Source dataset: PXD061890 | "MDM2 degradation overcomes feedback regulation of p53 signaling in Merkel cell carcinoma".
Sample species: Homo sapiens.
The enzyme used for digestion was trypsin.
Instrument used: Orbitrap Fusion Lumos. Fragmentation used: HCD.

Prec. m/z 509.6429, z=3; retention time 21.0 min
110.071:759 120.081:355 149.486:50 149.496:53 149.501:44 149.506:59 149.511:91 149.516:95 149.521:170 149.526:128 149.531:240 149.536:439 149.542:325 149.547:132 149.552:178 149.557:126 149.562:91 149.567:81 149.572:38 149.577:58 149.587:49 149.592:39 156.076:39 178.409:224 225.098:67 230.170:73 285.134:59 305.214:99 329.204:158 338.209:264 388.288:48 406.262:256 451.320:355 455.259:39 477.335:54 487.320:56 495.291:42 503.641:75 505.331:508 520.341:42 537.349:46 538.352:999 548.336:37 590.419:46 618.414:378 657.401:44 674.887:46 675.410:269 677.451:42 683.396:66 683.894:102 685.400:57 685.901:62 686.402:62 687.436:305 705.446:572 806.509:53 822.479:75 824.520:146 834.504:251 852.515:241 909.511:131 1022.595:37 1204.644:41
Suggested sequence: [TMTpro]-TVISFHSK[TMTpro] [99%]
Modifications: a TMTpro tag on the N-terminus and a TMTpro tag on K8; Elemental formula: C58[13C]14H117N13[15N]4O18; Error: -2.9 ppm; Intensity explained: 66%; Bond coverage: 7 of 7; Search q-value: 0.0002; Precursor neutral mass: 1525.907 Da; Stretches of unproven order: none
Marked peaks: y1 = 451.320 | y2 = 538.352 | y3 = 675.410 | y3^2 = 338.209 | y4 = 822.479 | y5 = 909.511 | y5^2 = 455.259 | y6 = 1022.595 | b1 = 406.262 | b2 = 505.331 | b3 = 618.414 | b4 = 705.446 | b5 = 852.515 | b6^2 = 495.291 | y2-H2O = 520.341 | y3-H2O = 657.401 | y3-H2O^2 = 329.204 | b2-H2O = 487.320 | b4-H2O = 687.436 | b5-H2O = 834.504 | a2 = 477.335 | a3 = 590.419 | a4 = 677.451 | a5 = 824.520 | p-H2O^3 = 503.641 | internal HS = 225.098 | internal FH = 285.134 | imm H = 110.071 | imm F = 120.081 | tag ion = 305.214